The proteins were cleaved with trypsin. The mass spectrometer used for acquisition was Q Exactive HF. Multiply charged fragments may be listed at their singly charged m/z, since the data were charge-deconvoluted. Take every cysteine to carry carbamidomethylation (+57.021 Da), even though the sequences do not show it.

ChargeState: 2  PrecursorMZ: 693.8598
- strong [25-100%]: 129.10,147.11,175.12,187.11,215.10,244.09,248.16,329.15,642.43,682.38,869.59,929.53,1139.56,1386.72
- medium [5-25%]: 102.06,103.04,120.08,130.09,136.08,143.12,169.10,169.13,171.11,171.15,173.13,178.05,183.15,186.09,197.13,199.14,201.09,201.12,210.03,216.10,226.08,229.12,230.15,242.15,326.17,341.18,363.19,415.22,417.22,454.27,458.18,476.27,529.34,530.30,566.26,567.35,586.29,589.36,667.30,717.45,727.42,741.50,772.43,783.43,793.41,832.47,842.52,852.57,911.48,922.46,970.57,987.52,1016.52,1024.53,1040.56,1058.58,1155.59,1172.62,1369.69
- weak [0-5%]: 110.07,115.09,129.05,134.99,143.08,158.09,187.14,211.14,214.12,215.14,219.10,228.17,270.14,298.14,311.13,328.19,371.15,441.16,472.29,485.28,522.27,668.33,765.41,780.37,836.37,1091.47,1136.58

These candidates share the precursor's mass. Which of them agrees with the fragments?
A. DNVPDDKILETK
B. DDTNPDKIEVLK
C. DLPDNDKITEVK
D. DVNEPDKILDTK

Best fit: D
Matched fragment ions of the b and y series: 5 for A, 1 for B, 7 for C and 15 for D.

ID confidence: 0.99
Identified fragments: y2 248.16, y8 929.53, a2 187.11, y1-H2O 129.10, b3 329.15, b2 215.10, y1 147.11, b10 1139.56, int PDKILD 682.38, y10 1172.62, int PDK 341.18, y4 476.27, y1-NH3 130.09, y3 363.19, y10-NH3 1155.59, y9-H2O 1040.56, y2-H2O 230.15, y5 589.36, int PDKI 454.27, b4 458.18, int PDKIL 567.35, y6 717.45, imm E 102.06, b9 1024.53, y7 832.47, y9 1058.58, b3-H2O 311.13, b4-NH3 441.16